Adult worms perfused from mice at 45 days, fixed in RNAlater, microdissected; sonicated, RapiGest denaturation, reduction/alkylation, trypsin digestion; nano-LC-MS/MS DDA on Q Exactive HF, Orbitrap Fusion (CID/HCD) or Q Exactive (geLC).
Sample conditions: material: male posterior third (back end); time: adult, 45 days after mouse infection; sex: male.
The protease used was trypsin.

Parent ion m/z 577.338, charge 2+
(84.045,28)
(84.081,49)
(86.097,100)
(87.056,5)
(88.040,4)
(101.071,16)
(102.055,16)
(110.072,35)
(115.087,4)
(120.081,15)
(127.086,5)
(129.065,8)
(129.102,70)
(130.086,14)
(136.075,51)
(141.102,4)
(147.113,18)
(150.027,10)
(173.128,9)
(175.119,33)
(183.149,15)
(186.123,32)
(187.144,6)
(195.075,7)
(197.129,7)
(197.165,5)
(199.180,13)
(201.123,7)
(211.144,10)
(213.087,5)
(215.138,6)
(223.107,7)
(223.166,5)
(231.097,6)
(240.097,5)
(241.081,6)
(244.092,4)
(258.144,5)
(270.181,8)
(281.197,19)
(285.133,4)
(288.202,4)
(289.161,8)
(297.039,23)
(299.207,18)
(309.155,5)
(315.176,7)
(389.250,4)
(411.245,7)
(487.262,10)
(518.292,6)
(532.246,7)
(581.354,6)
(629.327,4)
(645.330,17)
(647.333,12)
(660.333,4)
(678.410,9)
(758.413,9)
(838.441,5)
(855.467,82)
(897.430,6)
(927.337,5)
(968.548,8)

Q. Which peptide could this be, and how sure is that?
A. GKLPIINENR [near certain, 99%]

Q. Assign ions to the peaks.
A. immonium E-H2O at 84.045 | immonium K-NH3 at 84.081 | immonium L/I at 86.097 | immonium N at 87.056 | immonium E at 102.055 | y1 at 175.119 | b2 at 186.123 | b3-H2O at 281.197 | y2 at 289.161 | b3 at 299.207 | y4 at 532.246 | y5 at 645.330 | y6 at 758.413 | y7-NH3 at 838.441 | y7 at 855.467 | y8 at 968.548

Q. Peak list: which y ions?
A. y1, y2, y4, y5, y6, y7 and y8.

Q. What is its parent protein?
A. Inosine-5'-monophosphate dehydrogenase (G4V9I5), residues 202 to 211.